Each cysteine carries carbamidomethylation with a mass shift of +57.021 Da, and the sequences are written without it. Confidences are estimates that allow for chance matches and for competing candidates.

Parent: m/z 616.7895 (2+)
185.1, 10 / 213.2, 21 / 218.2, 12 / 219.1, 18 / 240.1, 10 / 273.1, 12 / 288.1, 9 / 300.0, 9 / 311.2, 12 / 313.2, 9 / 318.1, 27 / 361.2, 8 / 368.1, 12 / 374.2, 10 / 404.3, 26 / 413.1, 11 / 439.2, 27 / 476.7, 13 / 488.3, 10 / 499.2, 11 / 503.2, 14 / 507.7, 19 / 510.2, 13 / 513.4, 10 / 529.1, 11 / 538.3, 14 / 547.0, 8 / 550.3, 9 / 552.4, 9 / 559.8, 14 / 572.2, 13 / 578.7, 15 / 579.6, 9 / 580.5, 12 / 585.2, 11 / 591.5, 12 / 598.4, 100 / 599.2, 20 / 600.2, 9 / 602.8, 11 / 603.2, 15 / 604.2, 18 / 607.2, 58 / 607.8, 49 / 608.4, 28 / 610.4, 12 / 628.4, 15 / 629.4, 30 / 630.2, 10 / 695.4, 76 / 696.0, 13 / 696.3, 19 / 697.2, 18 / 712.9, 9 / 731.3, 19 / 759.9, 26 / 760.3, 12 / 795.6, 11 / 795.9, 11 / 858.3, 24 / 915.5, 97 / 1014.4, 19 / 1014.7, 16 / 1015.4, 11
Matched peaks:
218.2,y2 +AK
695.4,y7
858.3,y8 +Y
915.5,y9 +G
1014.4,y10 +V
219.1,b2 +FA
318.1,b3 +V
538.3,b5 +GY
503.2,y5-H2O
300.0,b3-H2O
510.2,a5
607.8,p-H2O²⁺
Rank 1: FAVGYSSSTDAK
Confidence: almost certain
Alternatives: none close
Theoretical neutral mass: 1231.5721 Da | Matched intensity: 30% | Bond coverage: 5 of 11 | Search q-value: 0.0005 | Protein match: TIR domain-containing protein (AB1Y20_002841, A0AB34JBJ5) | Position in protein: 294-305 | Observed mass: 1231.564 Da

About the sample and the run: Species: Prymnesium parvum. Recorded for this sample: strain: 12B1; material: lyophilized cell pellet; extract: tryptic peptides (urea/SDS lysate). The protease here was trypsin. Tandem mass spectra were obtained on Orbitrap Fusion by means of CID fragmentation. Fragment masses are of low resolution, good to about 0.5 m/z.